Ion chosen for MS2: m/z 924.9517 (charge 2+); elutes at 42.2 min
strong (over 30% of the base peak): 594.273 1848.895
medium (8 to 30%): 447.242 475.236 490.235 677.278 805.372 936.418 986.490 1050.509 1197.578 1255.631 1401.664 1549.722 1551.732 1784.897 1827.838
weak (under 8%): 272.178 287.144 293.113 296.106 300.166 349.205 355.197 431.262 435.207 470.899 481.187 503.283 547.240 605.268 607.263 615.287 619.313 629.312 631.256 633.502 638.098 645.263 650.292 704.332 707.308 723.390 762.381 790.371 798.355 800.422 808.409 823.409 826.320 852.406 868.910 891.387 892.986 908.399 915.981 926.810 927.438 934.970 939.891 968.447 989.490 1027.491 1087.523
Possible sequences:
- LWFM(+15.99)PATPVLSN(+0.98)GGADR 60%
Observed mass: 1847.889 Da
Annotated peaks: 1848.90 (precursor) | 594.27 (b4) | 1255.63 (y13) | 986.49 (y10) | 447.24 (b3) | 1549.72 (y15) | 677.28 (y7) | 300.17 (b2) | 790.37 (y8) | 272.18 (a2) | 481.19 (int(WFM(+15.99))) | 1087.52 (y11) | 619.31 (y13-H2O²⁺)

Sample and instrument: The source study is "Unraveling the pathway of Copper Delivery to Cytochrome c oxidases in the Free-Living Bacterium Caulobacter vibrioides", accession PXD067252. The sample was sourced from Caulobacter vibrioides NA1000. Recorded for this sample: strain: NA1000; material: whole cells. Proteolytic enzyme: trypsin. Mass spectrometer: timsTOF Pro.